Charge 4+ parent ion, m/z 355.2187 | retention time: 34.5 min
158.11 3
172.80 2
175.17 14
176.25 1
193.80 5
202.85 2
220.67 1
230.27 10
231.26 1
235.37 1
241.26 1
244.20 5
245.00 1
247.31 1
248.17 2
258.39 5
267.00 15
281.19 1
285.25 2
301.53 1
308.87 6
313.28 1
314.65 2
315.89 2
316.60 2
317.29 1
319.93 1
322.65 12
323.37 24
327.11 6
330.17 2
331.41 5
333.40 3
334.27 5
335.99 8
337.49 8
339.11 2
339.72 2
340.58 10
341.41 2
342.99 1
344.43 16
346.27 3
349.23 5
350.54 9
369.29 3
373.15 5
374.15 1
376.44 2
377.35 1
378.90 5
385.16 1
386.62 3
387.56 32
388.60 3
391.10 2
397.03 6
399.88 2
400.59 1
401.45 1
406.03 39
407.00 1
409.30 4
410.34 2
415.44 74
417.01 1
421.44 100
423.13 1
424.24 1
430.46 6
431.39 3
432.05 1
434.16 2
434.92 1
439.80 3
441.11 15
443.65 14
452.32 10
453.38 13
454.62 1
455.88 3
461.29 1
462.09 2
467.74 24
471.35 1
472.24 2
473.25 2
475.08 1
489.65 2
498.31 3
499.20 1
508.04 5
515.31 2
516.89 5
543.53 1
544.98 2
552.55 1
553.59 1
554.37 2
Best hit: [TMT6plex]-REEELK[TMT6plex]R (tentative, 50%); alternatively [TMT6plex]-REEEIK[TMT6plex]R (tentative, 50%)
Observed mass: 1416.846 Da
Peak assignments (best match):
- 175.17: y1
- 267.00: y2(2+)
- 322.65: b3(2+)
- 387.56: b4(2+) or y4(2+)
- 415.44: b6(3+)
- 452.32: y5(2+)

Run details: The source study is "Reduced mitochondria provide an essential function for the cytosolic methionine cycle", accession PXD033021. Organism: Paratrimastix pyriformis. Recorded for this sample: material: cells; tmt channels: differential centrifugation subcellular fractions (LOPIT). Protease for the digest: trypsin. Mass spectrometer: Orbitrap Fusion. Fragmentation method: CID. Fragment masses are of low resolution, good to about 0.5 m/z.